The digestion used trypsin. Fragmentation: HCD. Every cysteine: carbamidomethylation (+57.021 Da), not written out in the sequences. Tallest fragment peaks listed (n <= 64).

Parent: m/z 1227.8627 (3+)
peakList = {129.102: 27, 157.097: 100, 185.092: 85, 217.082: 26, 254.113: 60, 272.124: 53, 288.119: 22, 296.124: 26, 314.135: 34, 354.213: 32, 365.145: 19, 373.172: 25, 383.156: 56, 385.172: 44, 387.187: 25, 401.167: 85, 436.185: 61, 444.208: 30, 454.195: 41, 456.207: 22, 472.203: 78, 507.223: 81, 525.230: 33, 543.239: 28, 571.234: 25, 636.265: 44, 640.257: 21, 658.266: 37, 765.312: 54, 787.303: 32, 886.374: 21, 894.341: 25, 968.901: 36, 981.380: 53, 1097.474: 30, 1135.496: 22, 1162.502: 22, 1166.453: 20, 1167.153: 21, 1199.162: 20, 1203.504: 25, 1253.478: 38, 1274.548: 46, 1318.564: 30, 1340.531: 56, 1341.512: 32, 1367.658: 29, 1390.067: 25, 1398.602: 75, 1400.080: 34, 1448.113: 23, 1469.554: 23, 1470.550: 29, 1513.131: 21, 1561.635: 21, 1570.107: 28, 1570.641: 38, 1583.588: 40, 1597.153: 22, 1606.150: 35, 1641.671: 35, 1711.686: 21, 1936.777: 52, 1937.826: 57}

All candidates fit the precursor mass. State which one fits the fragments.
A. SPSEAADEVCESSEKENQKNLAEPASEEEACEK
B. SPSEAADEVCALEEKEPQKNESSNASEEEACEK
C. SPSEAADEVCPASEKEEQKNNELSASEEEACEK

The answer is SPSEAADEVCALEEKEPQKNESSNASEEEACEK, option B.

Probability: 99%
Ions assigned: y3 at 436.185 | y4 at 507.223 | y4++ at 254.113 | y5 at 636.265 | y6 at 765.312 | y6++ at 383.156 | y7 at 894.341 | y8 at 981.380 | y10 at 1166.453 | y11 at 1253.478 | y12 at 1340.531 | y13 at 1469.554 | y14 at 1583.588 | y15 at 1711.686 | y17 at 1936.777 | y17++ at 968.901 | y19++ at 1097.474 | y23++ at 1318.564 | y24++ at 1398.602 | y25++ at 1448.113 | b2 at 185.092 | b3 at 272.124 | b4 at 401.167 | b5 at 472.203 | b6 at 543.239 | b7 at 658.266 | b8 at 787.303 | b9 at 886.374 | y1-H2O at 129.102 | y22-NH3++ at 1274.548 | y24-NH3++ at 1390.067 | y27-NH3++ at 1561.635 | y28-NH3++ at 1597.153 | b5-H2O at 454.195 | b6-H2O at 525.230 | b7-H2O at 640.257 | b21-H2O++ at 1162.502 | a2 at 157.097 | a4 at 373.172 | a5 at 444.208 | internal-SE at 217.082 | internal-SEA at 288.119 | internal-PSE-H2O at 296.124 | internal-PSE at 314.135 | internal-PQK at 354.213 | internal-PSEA at 385.172 | internal-EEK at 387.187 | internal-PSEAA at 456.207 | internal-PSEAAD at 571.234 | y13 isotope at 1470.550